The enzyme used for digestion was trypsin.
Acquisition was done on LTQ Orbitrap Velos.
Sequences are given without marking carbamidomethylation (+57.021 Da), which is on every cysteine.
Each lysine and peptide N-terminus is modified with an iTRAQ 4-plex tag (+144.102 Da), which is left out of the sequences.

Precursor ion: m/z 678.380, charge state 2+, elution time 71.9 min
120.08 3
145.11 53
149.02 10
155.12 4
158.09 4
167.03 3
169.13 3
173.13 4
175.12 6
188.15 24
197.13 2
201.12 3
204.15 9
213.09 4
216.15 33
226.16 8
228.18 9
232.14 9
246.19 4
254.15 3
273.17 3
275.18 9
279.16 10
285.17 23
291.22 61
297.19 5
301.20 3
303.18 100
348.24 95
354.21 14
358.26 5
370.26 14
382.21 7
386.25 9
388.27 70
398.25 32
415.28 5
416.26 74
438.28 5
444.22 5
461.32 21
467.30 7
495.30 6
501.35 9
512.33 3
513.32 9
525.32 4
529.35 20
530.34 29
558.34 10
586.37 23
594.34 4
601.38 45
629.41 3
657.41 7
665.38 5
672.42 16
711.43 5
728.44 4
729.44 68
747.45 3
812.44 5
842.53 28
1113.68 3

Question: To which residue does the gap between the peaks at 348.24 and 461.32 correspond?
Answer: The observed gap, 113.08, agrees with the residue mass of leucine or isoleucine (L/I), 113.08.

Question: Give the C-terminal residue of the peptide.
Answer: K, that is, lysine.

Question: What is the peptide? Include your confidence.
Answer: {"ASILGAAS(+79.97)IGK": "99%"}

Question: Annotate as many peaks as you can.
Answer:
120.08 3 ?
145.11 53 tag ion
149.02 10 ?
155.12 4 ?
158.09 4 ?
167.03 3 ?
169.13 3 ?
173.13 4 int SI-CO
175.12 6 ?
188.15 24 a1
197.13 2 ?
201.12 3 int SI
204.15 9 ?
213.09 4 ?
216.15 33 b1
226.16 8 ?
228.18 9 ?
232.14 9 ?
246.19 4 ?
254.15 3 ?
273.17 3 ?
275.18 9 a2
279.16 10 ?
285.17 23 b2-H2O
291.22 61 y1
297.19 5 ?
301.20 3 ?
303.18 100 b2
348.24 95 y2
354.21 14 ?
358.26 5 ?
370.26 14 ?
382.21 7 ?
386.25 9 ?
388.27 70 a3
398.25 32 b3-H2O
415.28 5 ?
416.26 74 b3
438.28 5 ?
444.22 5 ?
461.32 21 y3
467.30 7 ?
495.30 6 ?
501.35 9 a4
512.33 3 ?
513.32 9 ?
525.32 4 ?
529.35 20 b4
530.34 29 y4-H3PO4
558.34 10 ?
586.37 23 b5
594.34 4 ?
601.38 45 y5-H3PO4
629.41 3 a6
657.41 7 b6
665.38 5 ?
672.42 16 y6-H3PO4
711.43 5 ?
728.44 4 b7
729.44 68 y7-H3PO4
747.45 3 ?
812.44 5 ?
842.53 28 y8-H3PO4
1113.68 3 ?

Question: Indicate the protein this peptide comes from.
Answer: Phospholipase DDHD1 (DDHD1, Q8NEL9), residues 745 to 755.

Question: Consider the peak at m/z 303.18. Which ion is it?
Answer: m/z 303.18 is assigned as b2, that is, the first 2 residues (AS), charge 1+.